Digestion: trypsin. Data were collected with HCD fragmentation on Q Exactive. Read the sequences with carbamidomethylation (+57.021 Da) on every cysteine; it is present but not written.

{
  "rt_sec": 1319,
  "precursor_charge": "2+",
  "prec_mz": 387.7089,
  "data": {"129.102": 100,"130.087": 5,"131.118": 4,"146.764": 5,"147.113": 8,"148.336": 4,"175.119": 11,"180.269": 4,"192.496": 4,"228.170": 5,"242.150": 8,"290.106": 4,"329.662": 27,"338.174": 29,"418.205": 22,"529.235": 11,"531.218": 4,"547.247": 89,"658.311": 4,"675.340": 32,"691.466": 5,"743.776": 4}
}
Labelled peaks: y1 (175.119); y5 (547.247); b2 (228.170); y5-H2O (529.235)
Best match: KVDADAR
Est. probability: 45%
Close rivals: VKDADAR (prob. 10%); something unlisted (prob. 45%)
The peaks leave doubt about the order of one residue pair.
Neutral mass: 773.403 Da